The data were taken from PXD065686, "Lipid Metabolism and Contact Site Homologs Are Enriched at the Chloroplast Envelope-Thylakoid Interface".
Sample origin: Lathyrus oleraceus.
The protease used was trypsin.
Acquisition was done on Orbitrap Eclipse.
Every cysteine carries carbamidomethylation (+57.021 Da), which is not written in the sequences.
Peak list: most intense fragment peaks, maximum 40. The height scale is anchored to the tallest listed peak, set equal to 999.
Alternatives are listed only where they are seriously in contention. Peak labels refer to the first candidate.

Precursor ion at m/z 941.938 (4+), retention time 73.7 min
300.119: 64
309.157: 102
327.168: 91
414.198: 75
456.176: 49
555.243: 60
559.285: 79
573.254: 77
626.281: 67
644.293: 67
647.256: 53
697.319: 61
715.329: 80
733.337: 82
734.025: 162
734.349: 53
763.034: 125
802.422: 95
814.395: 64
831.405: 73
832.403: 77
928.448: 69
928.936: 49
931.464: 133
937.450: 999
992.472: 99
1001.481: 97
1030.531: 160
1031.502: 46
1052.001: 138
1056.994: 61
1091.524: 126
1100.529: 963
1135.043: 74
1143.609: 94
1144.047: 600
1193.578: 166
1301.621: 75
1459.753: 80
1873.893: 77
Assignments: y4 = 559.285, y6 = 802.422, y7 = 931.464, y8 = 1030.531, y9 = 1143.609, y12 = 1459.753, y14^2 = 831.405, y16 = 1873.893, y16^2 = 937.450, y17^2 = 1001.481, y18^2 = 1052.001, y19^2 = 1100.529, y19^3 = 734.025, y20^2 = 1144.047, y20^3 = 763.034, y21^2 = 1193.578, y23^2 = 1301.621, b8 = 733.337, b9 = 832.403, y16-18^2 = 928.448, y16-17^2 = 928.936, y17-18^2 = 992.472, y19-18^2 = 1091.524, y20-18^2 = 1135.043, b3-18 = 300.119, b6-18 = 573.254, b7-18 = 644.293, b8-18 = 715.329, b9-18 = 814.395, int. PTQ-18 = 309.157, int. PTQ = 327.168, int. SPTQ = 414.198, int. PTQPDS = 626.281
Top candidate: STESSVAAVESDSEVSPTQPDSDSTQIVESRPWEK (prob. 90%)
Mods: none | Elemental formula: C156H246N42O66 | Species: Pisum sativum